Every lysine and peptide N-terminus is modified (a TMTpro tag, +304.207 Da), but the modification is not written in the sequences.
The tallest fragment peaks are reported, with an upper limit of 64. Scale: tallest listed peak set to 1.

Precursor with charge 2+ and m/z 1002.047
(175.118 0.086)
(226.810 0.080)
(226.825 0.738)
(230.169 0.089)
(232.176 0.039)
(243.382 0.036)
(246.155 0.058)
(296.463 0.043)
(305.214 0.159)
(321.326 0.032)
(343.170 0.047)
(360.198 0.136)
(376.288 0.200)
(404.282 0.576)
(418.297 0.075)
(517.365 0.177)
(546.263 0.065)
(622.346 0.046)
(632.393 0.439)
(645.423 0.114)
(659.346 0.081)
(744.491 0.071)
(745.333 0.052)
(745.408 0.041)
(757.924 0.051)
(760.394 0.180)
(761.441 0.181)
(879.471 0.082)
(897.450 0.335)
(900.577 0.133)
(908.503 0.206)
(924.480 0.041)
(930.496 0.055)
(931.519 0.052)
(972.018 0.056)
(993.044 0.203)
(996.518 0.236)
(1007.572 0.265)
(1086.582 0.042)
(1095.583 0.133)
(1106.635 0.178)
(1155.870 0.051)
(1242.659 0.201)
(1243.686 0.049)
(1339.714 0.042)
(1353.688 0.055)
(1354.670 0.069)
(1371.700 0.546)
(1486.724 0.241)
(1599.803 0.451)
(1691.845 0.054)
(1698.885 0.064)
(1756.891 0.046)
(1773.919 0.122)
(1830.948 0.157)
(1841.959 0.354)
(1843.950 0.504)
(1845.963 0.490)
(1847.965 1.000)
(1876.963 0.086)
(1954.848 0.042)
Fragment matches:
y1	175.12
y2	246.16
y3	360.20
y5	546.26
y6	659.35
y7	760.39
y8	897.45
y9	996.52
y10	1095.58
y11	1242.66
y12	1371.70
y13	1486.72
y14	1599.80
b1	404.28
b2	517.37
b3	632.39
b4	761.44
b5	908.50
b6	1007.57
b7	1106.64
b8	1243.69
b8^2+	622.35
b11^2+	757.92
b13^2+	879.47
y3-17	343.17
y12-18	1353.69
y12-17	1354.67
a1	376.29
prec-18^2+	993.04
tag ion	305.21
Best match: VLDEFVVHTLGENAR (confidence 0.99)
Elemental formula: C83[13C]7H144N22[15N]2O27
Monoisotopic mass: 2002.0808 Da
Bond coverage: 14 of 14
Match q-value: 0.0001
Measured neutral mass: 2002.079 Da
Residues whose order the peaks leave open: none

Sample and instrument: Digestion was done with trypsin. Note that the instrument was Orbitrap Fusion Lumos.